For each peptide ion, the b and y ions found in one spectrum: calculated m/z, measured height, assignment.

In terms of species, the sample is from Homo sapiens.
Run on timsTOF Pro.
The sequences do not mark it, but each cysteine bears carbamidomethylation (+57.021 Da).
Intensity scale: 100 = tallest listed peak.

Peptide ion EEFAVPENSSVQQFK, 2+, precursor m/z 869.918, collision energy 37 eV
```text
259.092 ... 46% = b2
406.161 ... 100% = b3
422.240 ... 52% = y3
477.198 ... 100% = b4
550.298 ... 28% = y4
576.266 ... 31% = b5
649.367 ... 40% = y5
673.319 ... 10% = b6
736.399 ... 28% = y6
823.431 ... 24% = y7
1066.516 ... 4% = y9
1163.569 ... 9% = y10
1262.638 ... 31% = y11
```

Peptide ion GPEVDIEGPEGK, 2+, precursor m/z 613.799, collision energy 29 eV
```text
284.124 ... 61% = b3
333.177 ... 20% = y3
383.193 ... 25% = b4
430.230 ... 33% = y4
487.251 ... 50% = y5
498.219 ... 23% = b5
611.304 ... 19% = b6
616.294 ... 100% = y6
729.378 ... 38% = y7
740.346 ... 20% = b7
797.368 ... 15% = b8
844.405 ... 93% = y8
894.420 ... 10% = b9
943.473 ... 32% = y9
1023.463 ... 11% = b10
1072.516 ... 18% = y10
1080.484 ... 9% = b11
```

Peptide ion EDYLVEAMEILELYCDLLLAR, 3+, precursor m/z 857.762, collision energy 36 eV
```text
246.156 ... 53% = y2
359.240 ... 24% = y3
408.140 ... 46% = b3
472.324 ... 26% = y4
512.268 ... 40% = y8(2+)
521.224 ... 42% = b4
568.810 ... 24% = y9(2+)
585.408 ... 40% = y5
620.293 ... 40% = b5
700.435 ... 32% = y6
746.416 ... 21% = y12(2+)
749.335 ... 43% = b6
810.937 ... 12% = y13(2+)
820.372 ... 31% = b7
860.466 ... 52% = y7
1023.529 ... 100% = y8
1080.455 ... 31% = b9
1136.613 ... 44% = y9
1265.656 ... 65% = y10
1378.740 ... 28% = y11
```

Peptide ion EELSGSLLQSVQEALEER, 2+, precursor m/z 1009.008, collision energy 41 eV
```text
433.204 ... 27% = y3
459.209 ... 100% = b4
546.288 ... 90% = y4
617.325 ... 55% = y5
716.346 ... 89% = b7
746.368 ... 99% = y6
829.430 ... 60% = b8
957.489 ... 73% = b9
973.495 ... 66% = y8
1060.527 ... 87% = y9
1143.589 ... 69% = b11
1188.585 ... 51% = y10
1301.670 ... 88% = y11
```

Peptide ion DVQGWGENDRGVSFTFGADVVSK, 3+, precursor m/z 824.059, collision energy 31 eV
```text
215.103 ... 71% = b2
333.213 ... 66% = y3
343.161 ... 54% = b3
400.183 ... 33% = b4
432.282 ... 77% = y4
462.245 ... 83% = y9(2+)
535.779 ... 72% = y10(2+)
547.309 ... 36% = y5
579.252 ... 62% = b10(2+)
579.295 ... 36% = y11(2+)
586.262 ... 42% = b5
618.346 ... 6% = y6
643.283 ... 68% = b6
657.297 ... 68% = b12(2+)
675.367 ... 69% = y7
700.813 ... 50% = b13(2+)
772.326 ... 40% = b7
792.904 ... 99% = y15(2+)
822.436 ... 29% = y8
824.871 ... 75% = b15(2+)
849.926 ... 40% = y16(2+)
914.447 ... 78% = y17(2+)
923.483 ... 47% = y9
926.916 ... 40% = b17(2+)
942.958 ... 77% = y18(2+)
962.435 ... 100% = b18(2+)
1035.998 ... 48% = y19(2+)
1064.508 ... 68% = y20(2+)
1128.538 ... 50% = y21(2+)
1157.584 ... 31% = y11
```

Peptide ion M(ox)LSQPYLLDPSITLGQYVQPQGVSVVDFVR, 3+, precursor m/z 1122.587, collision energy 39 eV
```text
261.127 ... 56% = b2
274.187 ... 58% = y2
348.159 ... 36% = b3
476.217 ... 41% = b4
536.283 ... 91% = y4
573.270 ... 40% = b5
601.830 ... 100% = y11(2+)
665.859 ... 51% = y12(2+)
734.420 ... 43% = y6
736.333 ... 39% = b6
796.925 ... 29% = y14(2+)
821.452 ... 23% = y7
849.417 ... 39% = b7
860.954 ... 88% = y15(2+)
889.465 ... 32% = y16(2+)
946.007 ... 69% = y17(2+)
962.502 ... 43% = b8
977.541 ... 19% = y9
996.531 ... 42% = y18(2+)
1077.529 ... 6% = b9
1145.115 ... 36% = y21(2+)
1202.629 ... 34% = y22(2+)
1202.653 ... 28% = y11
1330.711 ... 45% = y12
1429.780 ... 21% = y13
1445.771 ... 49% = y26(2+)
1592.843 ... 29% = y14
```

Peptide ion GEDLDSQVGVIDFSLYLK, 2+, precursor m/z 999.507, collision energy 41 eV
```text
260.197 ... 70% = y2
530.209 ... 42% = b5
623.376 ... 38% = y5
844.368 ... 80% = b8
885.472 ... 76% = y7
998.556 ... 64% = y8
1000.458 ... 100% = b10
1154.646 ... 52% = y10
1253.714 ... 26% = y11
```

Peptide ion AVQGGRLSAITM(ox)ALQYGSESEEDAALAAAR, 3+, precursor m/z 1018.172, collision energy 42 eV
```text
299.171 ... 100% = b3
682.399 ... 74% = b7
770.350 ... 40% = y15(2+)
926.440 ... 78% = y18(2+)
975.491 ... 49% = b19(2+)
999.957 ... 70% = y19(2+)
1050.481 ... 36% = y20(2+)
1054.600 ... 35% = b11
1083.528 ... 48% = b21(2+)
1368.661 ... 65% = b27(2+)
```

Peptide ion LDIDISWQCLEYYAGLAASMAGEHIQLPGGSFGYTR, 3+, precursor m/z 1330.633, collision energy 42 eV
```text
457.229 ... 91% = b4
570.313 ... 100% = b5
657.345 ... 34% = b6
844.395 ... 27% = y8
845.421 ... 53% = y16(2+)
941.448 ... 77% = y9
1373.641 ... 38% = b11
1573.752 ... 24% = b28(2+)
```

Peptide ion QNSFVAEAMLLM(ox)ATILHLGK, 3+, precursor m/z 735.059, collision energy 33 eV
```text
454.277 ... 77% = y4
556.828 ... 67% = y10(2+)
567.361 ... 40% = y5
613.370 ... 66% = y11(2+)
680.445 ... 50% = y6
776.357 ... 40% = b7
781.493 ... 74% = y7
814.449 ... 36% = y15(2+)
847.394 ... 60% = b8
852.530 ... 100% = y8
```

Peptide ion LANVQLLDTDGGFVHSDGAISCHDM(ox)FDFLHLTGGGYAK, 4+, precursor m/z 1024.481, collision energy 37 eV
```text
218.150 ... 78% = y2
381.213 ... 79% = y3
526.298 ... 54% = b5
639.382 ... 100% = b6
639.828 ... 9% = y12(2+)
752.466 ... 54% = b7
786.879 ... 82% = y14(2+)
867.493 ... 92% = b8
920.447 ... 91% = b18(2+)
968.541 ... 64% = b9
1083.568 ... 50% = b10
```

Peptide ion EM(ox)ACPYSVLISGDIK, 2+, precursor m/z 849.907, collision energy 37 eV
```text
277.085 ... 56% = b2
348.122 ... 67% = b3
508.153 ... 85% = b4
519.277 ... 100% = y5
632.361 ... 37% = y6
745.445 ... 61% = y7
844.514 ... 8% = y8
855.301 ... 54% = b7
931.546 ... 70% = y9
1191.662 ... 45% = y11
1422.730 ... 43% = y13
```

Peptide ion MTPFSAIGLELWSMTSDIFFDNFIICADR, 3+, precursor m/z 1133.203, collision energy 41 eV
```text
290.146 ... 65% = y2
361.183 ... 13% = y3
521.214 ... 53% = y4
564.249 ... 41% = b5
634.298 ... 100% = y5
635.286 ... 61% = b6
709.332 ... 72% = y11(2+)
747.382 ... 33% = y6
748.370 ... 49% = b7
805.391 ... 34% = b8
894.450 ... 6% = y7
918.475 ... 18% = b9
1026.464 ... 58% = y17(2+)
1047.518 ... 56% = b10
1123.520 ... 24% = y9
1346.681 ... 25% = b12
1417.657 ... 31% = y11
1417.680 ... 14% = y24(2+)
```